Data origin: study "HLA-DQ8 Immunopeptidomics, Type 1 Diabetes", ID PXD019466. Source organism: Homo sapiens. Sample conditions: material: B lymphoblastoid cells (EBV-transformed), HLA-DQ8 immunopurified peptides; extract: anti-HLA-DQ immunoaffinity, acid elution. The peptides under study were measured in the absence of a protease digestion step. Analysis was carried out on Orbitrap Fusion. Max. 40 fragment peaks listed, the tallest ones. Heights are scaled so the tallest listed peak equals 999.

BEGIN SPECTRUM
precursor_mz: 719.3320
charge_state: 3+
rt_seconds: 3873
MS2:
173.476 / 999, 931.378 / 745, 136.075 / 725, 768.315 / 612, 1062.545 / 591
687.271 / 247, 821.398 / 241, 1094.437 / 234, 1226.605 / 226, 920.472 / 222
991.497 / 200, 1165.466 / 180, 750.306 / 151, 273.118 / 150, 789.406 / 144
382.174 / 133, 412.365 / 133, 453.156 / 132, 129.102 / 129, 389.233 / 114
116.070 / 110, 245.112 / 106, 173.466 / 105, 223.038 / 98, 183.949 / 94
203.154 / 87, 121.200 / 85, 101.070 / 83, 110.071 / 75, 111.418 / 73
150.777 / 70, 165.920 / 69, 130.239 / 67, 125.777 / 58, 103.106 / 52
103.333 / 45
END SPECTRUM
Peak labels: y2+ +PE at 245.112, y3+ +H at 382.174, y6+ +EEQ at 768.315, y7+ +Y at 931.378, y8+ +Y at 1094.437, y9+ +A at 1165.466, b7+ at 821.398, b8+ +V at 920.472, b9+ +A at 991.497, b10+ +A at 1062.545, y6-H2O+ at 750.306, Q immonium at 101.070, H immonium at 110.071, Y immonium at 136.075
Sequences that fit: {"KEGYLETVAAYYEEQHPE": "90%"}
Mods: none
Molecular formula: C97H138N22O34
Calculated mass: 2154.9746 Da
Precursor error: -0.2 ppm
Backbone bonds with an ion: 8 of 17
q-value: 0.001
Source protein: Interleukin-32 (IL32, P24001)
Position in protein: 97-114
Taxon: Homo sapiens
Residues the ladder does not order: K1-T7, E13-Q15, P17-E18